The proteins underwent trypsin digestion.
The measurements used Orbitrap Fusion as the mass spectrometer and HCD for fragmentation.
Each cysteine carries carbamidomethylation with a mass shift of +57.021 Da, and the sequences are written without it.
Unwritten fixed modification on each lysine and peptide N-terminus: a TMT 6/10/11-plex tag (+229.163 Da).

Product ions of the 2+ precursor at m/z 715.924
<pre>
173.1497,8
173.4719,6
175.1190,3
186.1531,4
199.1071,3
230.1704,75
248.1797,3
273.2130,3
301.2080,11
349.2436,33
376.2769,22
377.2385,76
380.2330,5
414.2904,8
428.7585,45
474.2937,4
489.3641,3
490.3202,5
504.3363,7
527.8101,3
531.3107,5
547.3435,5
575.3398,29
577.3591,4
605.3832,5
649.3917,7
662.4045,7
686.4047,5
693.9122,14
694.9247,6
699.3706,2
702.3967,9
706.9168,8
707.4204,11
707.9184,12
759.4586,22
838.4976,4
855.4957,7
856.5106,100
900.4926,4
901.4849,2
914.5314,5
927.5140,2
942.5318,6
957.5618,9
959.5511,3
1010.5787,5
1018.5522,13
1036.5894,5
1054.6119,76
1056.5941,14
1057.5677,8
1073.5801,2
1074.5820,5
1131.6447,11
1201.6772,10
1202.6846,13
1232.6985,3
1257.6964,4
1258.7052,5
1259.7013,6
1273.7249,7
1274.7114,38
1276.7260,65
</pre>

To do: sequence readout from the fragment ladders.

The precursor is at m/z 715.924, its charge is 2+, and its neutral mass is 1429.833 Da.

y series from the C-terminal end, starting value H2O + H+ (19.018):
y1 376.2769: +357.2591 = K(+229.16)
y2 504.3363: +128.0594 = Q
y3 605.3832: +101.0469 = T
y4 662.4045: +57.0213 = G
y5 759.4586: +97.0541 = P
y6 856.5106: +97.0520 = P
y7 957.5618: +101.0512 = T
y8 1054.6119: +97.0501 = P
Interval from the last y ion to the full peptide (MH+): 376.23 = F with the terminal +229.16

Stepping through the b ions from the N-terminus, beginning from a proton (1.007):
b1 377.2385: +376.2312 = F with the terminal +229.16
b2 474.2937: +97.0552 = P
b3 575.3398: +101.0461 = T
b(n) 927.5140: +352.1742 = unidentified residues
Final b -> MH+ less water: 485.32 = a gap that fits K(+229.16) + Q (order open)

Answer: the peptide is FPTPPGTQK, with calculated mass 1429.833 Da.

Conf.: 0.99
Assignments: [(856.5106, "y(6)"), (377.2385, "b(1)"), (1054.6119, "y(8)"), (230.1704, "intact tag"), (428.7585, "y(6)^2+"), (349.2436, "a(1)"), (575.3398, "b(3)"), (759.4586, "y(5)"), (376.2769, "y(1)"), (707.9184, "precursor-H2O^2+ 13C2"), (707.4204, "precursor-H2O^2+ 13C"), (957.5618, "y(7)"), (706.9168, "precursor-H2O^2+"), (504.3363, "y(2)"), (662.4045, "y(4)"), (547.3435, "a(3)"), (605.3832, "y(3)"), (380.2330, "y(5)^2+"), (474.2937, "b(2)"), (838.4976, "y(6)-H2O"), (527.8101, "y(8)^2+"), (199.1071, "PT internal"), (927.5140, "b(7)")]